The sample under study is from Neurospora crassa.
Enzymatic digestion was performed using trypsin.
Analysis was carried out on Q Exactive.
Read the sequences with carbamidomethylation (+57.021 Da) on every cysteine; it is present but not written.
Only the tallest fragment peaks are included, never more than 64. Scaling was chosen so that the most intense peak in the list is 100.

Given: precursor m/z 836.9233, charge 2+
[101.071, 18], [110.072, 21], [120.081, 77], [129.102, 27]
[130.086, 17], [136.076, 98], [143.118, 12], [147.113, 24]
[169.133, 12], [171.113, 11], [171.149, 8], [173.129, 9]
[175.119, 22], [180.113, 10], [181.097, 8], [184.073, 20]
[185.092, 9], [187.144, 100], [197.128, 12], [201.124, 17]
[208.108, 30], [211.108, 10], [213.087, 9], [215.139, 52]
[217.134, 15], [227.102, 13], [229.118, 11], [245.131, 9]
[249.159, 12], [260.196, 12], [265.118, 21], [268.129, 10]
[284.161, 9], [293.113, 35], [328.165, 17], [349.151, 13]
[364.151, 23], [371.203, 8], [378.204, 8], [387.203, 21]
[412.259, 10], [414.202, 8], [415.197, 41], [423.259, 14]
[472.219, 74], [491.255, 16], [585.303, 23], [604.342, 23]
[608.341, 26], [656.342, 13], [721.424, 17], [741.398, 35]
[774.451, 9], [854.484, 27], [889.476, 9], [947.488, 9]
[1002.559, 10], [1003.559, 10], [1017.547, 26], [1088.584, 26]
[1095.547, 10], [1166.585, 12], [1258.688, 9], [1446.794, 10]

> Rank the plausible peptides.
TLYEAMQDIGQYLK
Conf.: strong, 90%

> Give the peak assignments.
imm. Q	101.071
y1-H2O	129.102
y1-NH3	130.086
imm. Y	136.076
y1	147.113
a2	187.144
b2-H2O	197.128
b2	215.139
y2	260.196
internal-GQY	349.151
internal-YEA	364.151
b3	378.204
y3	423.259
y5	608.341
y6	721.424
y8-NH3	947.488
y9	1095.547
y10	1166.585

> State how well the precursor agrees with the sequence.
Compared with the calculated m/z (836.9162), the error amounts to +8.5 ppm.

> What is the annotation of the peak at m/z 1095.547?
m/z 1095.547: y9, the last 9 residues (MQDIGQYLK), charge 1+.